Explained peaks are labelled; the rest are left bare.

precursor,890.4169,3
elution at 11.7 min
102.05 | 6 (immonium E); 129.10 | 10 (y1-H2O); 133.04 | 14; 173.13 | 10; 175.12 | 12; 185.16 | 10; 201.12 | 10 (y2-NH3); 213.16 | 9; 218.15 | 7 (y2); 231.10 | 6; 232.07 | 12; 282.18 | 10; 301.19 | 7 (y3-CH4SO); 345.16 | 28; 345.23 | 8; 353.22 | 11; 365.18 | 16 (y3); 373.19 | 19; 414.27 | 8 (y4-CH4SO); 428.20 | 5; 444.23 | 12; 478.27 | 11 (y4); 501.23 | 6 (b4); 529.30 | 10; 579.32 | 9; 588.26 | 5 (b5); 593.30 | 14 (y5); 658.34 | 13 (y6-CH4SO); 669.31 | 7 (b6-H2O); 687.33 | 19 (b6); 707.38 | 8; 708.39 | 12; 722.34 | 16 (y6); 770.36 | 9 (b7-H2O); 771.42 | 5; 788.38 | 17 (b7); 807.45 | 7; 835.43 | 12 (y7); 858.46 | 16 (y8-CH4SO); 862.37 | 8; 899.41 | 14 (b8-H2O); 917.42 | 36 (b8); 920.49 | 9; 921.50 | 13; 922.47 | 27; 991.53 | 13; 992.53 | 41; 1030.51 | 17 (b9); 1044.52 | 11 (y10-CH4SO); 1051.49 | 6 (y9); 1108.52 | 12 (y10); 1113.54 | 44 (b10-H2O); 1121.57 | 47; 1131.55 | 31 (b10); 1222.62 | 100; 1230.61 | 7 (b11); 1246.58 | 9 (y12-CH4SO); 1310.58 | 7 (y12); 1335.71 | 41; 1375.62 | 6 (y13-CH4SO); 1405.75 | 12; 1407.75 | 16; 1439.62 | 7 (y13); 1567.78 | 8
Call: KQEDSVTELTVEDSGESLEDLM(ox)AK
Confidence: confident, 99%
Close rivals: n/a
Chemical formula: C109H181N27O48S | Calculated monoisotopic mass: 2668.2273 Da | Precursor mass error: +0.6 ppm | Matched intensity: 43% | Bonds covered: 17 of 23 | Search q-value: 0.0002
Looks chimeric with: VLC(cam)ALTEANVQYAAVR (2+, m/z 889.47): y1 175.12, b2 213.16, b3 373.19, b4 444.23, y5 579.32, y6 707.38, y8 920.49, y9 991.53

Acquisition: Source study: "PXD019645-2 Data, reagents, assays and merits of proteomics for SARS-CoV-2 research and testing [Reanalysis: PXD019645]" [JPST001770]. Digestion enzyme: trypsin. MS used: Orbitrap Fusion Lumos.